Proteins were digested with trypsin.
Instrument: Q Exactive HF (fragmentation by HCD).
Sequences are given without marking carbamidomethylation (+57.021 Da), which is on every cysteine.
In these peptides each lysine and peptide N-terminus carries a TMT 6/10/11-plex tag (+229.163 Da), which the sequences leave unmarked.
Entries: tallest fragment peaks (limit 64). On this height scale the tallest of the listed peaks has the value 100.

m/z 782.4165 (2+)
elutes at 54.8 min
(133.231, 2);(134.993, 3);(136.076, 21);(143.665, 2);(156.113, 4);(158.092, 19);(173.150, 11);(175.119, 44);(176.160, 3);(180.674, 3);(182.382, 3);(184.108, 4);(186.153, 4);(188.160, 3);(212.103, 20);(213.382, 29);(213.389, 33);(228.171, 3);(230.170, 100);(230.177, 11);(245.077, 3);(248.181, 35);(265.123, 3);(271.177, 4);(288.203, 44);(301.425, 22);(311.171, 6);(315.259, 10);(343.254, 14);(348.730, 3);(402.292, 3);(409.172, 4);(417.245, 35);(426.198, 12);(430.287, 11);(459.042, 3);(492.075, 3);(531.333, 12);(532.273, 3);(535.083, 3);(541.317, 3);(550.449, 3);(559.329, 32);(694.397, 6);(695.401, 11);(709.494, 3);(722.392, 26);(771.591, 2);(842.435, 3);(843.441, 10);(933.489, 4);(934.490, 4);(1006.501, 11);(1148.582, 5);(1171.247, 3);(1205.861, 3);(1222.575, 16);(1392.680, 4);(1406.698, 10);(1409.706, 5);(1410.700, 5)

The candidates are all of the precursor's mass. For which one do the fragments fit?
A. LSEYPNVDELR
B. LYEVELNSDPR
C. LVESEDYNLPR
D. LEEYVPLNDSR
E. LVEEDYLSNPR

Select A (LSEYPNVDELR). b and y ions that find a matching peak: 10 for A, 2 for B, 2 for C, 2 for D and 2 for E.

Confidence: 99%
Peak annotations:
136.076 Imm-Y
158.092 y1-NH3
175.119 y1
230.170 intact tag
271.177 y2-NH3
288.203 y2
311.171 int(PNV)
315.259 a1
343.254 b1
402.292 a2
417.245 y3
426.198 int(PNVD)
430.287 b2
531.333 a3
532.273 y4
541.317 b3-H2O
559.329 b3
694.397 a4
722.392 b4
842.435 y7
933.489 b6
934.490 b6 13C